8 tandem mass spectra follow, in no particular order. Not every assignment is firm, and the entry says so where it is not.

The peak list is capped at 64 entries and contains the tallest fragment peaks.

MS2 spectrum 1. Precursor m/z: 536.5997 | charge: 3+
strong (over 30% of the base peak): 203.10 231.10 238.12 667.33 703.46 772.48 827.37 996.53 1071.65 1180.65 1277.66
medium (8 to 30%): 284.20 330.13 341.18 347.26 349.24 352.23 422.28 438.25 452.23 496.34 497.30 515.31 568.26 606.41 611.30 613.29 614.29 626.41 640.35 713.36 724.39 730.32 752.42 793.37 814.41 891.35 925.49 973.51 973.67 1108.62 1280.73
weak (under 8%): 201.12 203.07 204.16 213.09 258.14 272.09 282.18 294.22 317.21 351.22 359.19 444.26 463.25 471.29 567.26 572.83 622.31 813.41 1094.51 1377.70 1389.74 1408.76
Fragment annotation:
mz,ion
203.10,a2
213.09,b2-H2O
231.10,b2
284.20,int. VAL
349.24,y3
463.25,y8-H3PO4(2+)
640.35,y12-H3PO4(2+)
793.37,y7-H3PO4
891.35,y7
925.49,y8-H3PO4
996.53,y9-H3PO4
1094.51,y9
1180.65,y11-H3PO4
1377.70,y12
1408.76,y13-H3PO4
Interpretation: TEVALAK(+4.03)DMES(+79.97)PTK(+4.03), 99%
Calculated mass: 1606.7765 Da | Precursor mass error: +0.5 ppm | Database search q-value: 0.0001 | From protein: Microtubule-associated protein 4 (MAP4, P27816)

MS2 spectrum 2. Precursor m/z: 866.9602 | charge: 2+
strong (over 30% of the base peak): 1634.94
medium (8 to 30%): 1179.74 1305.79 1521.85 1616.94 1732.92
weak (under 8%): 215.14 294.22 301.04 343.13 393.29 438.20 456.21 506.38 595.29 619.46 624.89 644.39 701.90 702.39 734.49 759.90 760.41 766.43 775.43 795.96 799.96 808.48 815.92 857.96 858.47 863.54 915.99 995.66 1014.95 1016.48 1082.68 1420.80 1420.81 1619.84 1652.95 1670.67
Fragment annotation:
mz,ion
215.14,b2
294.22,y2
393.29,y3
456.21,b5-H3PO4
506.38,y4
619.46,y5
624.89,y11-H3PO4(2+)
702.39,y12(2+)
734.49,y6
759.90,y13(2+)
857.96,prec-H2O(2+)
863.54,y7
995.66,y8
1016.48,b10-H3PO4
1082.68,y9
1179.74,y10
1305.79,y12-H3PO4
1420.80,y13-H3PO4
1521.85,y14-H3PO4
1619.84,y14
1732.92,prec
Interpretation: ITDGS(+79.97)PSK(+4.03)EDLLVLR(+6.02), 99%
Calculated mass: 1731.9053 Da | Precursor mass error: +0.3 ppm | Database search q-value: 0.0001 | From protein: Cohesin subunit SA-1 (STAG1, Q8WVM7)

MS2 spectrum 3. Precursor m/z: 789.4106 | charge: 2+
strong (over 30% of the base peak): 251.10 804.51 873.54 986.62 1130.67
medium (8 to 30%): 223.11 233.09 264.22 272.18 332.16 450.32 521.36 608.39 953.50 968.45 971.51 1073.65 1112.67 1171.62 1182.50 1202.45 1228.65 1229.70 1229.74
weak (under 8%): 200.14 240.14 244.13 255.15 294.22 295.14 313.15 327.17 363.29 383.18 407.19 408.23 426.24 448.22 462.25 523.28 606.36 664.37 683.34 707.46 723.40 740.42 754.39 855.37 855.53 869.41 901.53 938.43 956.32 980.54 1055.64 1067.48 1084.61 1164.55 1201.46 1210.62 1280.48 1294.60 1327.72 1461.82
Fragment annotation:
mz,ion
223.11,a2
233.09,b2-H2O
244.13,int. SVG
251.10,b2
264.22,y2
332.16,b3-H2O
363.29,y3
407.19,b4
450.32,y4
521.36,y5
608.39,y6
664.37,y13(2+)
707.46,y7
740.42,prec-H3PO4(2+)
804.51,y8
873.54,y9-H3PO4
953.50,y9-H2O
971.51,y9
986.62,y10-H3PO4
1073.65,y11-H3PO4
1084.61,y10
1130.67,y12-H3PO4
1171.62,y11
1228.65,y12
1229.74,y13-H3PO4
1327.72,y13
Interpretation: YSVGSLS(+79.97)PVSASVLK(+4.03), 99%
Calculated mass: 1576.8051 Da | Precursor mass error: +0.9 ppm | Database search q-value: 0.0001 | From protein: Protein DBF4 homolog A (DBF4, Q9UBU7)

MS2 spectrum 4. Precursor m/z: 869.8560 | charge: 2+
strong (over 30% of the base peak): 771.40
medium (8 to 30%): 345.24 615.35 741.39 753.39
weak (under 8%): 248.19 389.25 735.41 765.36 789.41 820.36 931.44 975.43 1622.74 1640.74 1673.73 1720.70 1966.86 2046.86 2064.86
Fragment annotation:
mz,ion
820.36,b7-H3PO4
Interpretation: ESR(+6.02)QES(+79.97)DPEDDDVK(+4.03), 40%; alternatively ES(+79.97)R(+6.02)QESDPEDDDVK(+4.03), 10%
The fragments leave the site open.

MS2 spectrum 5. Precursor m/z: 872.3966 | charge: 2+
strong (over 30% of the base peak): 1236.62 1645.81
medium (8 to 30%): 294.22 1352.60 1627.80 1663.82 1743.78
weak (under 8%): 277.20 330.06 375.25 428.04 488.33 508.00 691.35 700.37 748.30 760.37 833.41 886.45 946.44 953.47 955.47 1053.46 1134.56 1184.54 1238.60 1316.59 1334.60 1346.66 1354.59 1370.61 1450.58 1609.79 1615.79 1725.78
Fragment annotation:
mz,ion
277.20,y2-NH3
294.22,y2
691.35,b6
700.37,y6
760.37,b7-H3PO4
886.45,y7
946.44,b8-H3PO4
955.47,y8-H3PO4
1053.46,y8
1184.54,y10-H3PO4
1346.66,y11-H3PO4
1352.60,b12-H3PO4
1450.58,b12
Interpretation: GLER(+6.02)NDS(+79.97)WGSFDLR(+6.02), 90%
Calculated mass: 1742.7816 Da | Precursor mass error: -1.7 ppm | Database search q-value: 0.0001 | From protein: FMR1-interacting protein NUFIP2 (NUFIP2, Q7Z417)

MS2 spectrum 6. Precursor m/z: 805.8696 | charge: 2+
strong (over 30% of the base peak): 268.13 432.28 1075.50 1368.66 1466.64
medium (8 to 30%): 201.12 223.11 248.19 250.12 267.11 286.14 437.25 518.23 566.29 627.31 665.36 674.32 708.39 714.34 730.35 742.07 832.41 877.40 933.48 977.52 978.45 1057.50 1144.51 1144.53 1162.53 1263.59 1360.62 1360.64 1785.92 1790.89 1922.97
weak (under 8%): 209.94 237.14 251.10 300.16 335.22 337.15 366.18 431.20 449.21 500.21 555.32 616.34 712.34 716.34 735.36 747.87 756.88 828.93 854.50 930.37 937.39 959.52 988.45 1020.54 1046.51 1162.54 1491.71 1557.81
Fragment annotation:
mz,ion
223.11,a2
248.19,y2
251.10,b2
268.13,int. SPT-H2O
286.14,int. SPT
431.20,b4-H2O
432.28,y4-H3PO4
449.21,b4
518.23,b5-H2O
627.31,y5
714.34,y6
716.34,b7-H2O
756.88,prec-H3PO4(2+)
877.40,y7
977.52,y9-H3PO4
978.45,y8
1057.50,y9-H2O
1075.50,y9
1144.53,y10-H2O
1162.53,y10
1263.59,y11
1360.64,y12
Interpretation: YSPTSPTYSPTT(+79.97)PK(+4.03), 90%; alternatively YSPTSPTYSPT(+79.97)TPK(+4.03), 10%
The fragments leave the site open.
Calculated mass: 1609.7215 Da | Precursor mass error: +2.0 ppm | From protein: DNA-directed RNA polymerase II subunit RPB1 (POLR2A, P24928)

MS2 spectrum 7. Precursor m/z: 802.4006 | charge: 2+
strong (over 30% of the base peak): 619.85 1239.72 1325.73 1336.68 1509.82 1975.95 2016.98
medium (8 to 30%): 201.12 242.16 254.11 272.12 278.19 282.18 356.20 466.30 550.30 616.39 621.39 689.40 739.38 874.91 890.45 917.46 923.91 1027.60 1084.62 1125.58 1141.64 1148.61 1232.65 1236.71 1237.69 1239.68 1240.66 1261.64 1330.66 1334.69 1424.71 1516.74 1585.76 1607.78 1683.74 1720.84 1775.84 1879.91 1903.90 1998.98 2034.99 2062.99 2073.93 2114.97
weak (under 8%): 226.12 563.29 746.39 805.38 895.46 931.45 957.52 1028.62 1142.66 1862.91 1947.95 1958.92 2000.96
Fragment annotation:
mz,ion
254.11,b3-H2O
272.12,b3
278.19,y2
616.39,y5
890.45,b10-H3PO4
1516.74,y14
Interpretation: SPSPGGPQLS(+79.97)PQLPR(+6.02), 30%

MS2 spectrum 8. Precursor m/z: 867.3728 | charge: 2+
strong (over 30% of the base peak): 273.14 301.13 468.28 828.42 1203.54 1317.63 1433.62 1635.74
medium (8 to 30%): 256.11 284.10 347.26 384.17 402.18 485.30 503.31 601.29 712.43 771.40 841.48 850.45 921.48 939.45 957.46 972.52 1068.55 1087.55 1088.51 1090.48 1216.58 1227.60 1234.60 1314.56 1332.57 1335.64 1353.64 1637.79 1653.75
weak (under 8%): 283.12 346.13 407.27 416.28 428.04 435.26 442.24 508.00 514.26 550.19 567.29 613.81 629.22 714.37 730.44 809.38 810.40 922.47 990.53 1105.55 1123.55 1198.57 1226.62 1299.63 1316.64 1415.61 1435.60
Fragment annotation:
mz,ion
273.14,a2
283.12,b2-H2O
284.10,b2-NH3
301.13,b2
346.13,int. TED
347.26,y3
384.17,b3-H2O
402.18,b3
416.28,y4-H3PO4
503.31,y5-H3PO4
514.26,y4
601.29,y5
629.22,b5-NH3
714.37,y6
730.44,y8-H3PO4
771.40,y7
810.40,y8-H2O
828.42,y8
939.45,y9-H2O
957.46,y9
990.53,y10-H3PO4
1088.51,y10
1105.55,y11-H3PO4
1203.54,y11
1234.60,y12-H3PO4
1314.56,y12-H2O
1332.57,y12
1335.64,y13-H3PO4
1415.61,y13-H2O
1433.62,y13
Interpretation: NWTEDMEGGISS(+79.97)PVK(+4.03), 98%
Calculated mass: 1732.7317 Da | Precursor mass error: -0.4 ppm | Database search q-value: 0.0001 | From protein: Nuclear factor 1 C-type (NFIC, P08651)

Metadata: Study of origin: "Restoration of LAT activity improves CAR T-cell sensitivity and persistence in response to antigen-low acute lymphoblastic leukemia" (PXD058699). The sample was taken from Homo sapiens. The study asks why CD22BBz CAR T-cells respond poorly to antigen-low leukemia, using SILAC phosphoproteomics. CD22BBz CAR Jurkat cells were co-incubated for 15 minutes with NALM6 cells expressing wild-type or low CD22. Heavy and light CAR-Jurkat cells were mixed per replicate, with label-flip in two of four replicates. Protease for the digest: trypsin. Data acquired on Q Exactive HF-X. The software merged each recognised isotope cluster into one peak at charge 1.